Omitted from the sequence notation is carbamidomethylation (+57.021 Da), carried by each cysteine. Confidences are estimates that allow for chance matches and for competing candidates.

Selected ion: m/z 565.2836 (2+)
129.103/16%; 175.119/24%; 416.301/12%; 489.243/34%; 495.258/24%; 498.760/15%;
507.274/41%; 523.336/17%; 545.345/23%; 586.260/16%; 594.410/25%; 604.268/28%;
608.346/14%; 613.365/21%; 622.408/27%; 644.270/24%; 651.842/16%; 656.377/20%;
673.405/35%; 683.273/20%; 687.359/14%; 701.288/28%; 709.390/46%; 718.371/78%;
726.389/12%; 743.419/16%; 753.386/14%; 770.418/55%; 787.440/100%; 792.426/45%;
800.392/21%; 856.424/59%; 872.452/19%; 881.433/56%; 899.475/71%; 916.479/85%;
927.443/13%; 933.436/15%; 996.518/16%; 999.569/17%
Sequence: SSVM(ox)TIANYK [good, 90%]
Formula: C48H80N12O17S
Calculated monoisotopic mass: 1128.5485 Da
Mass error: +3.7 ppm
Intensity explained: 17%
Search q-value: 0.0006
Measured neutral mass: 1128.553 Da
Order not shown by the fragments: S1-V3, A7-K10
Annotation: [(129.10, "y1-H2O"), (495.26, "y4"), (608.35, "y5"), (709.39, "y6"), (792.43, "y7-CH4SO"), (856.42, "y7")]

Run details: Species of origin: Polytomella sp. SAG 198.80. Digestion enzyme: trypsin. Instrument: Q Exactive HF.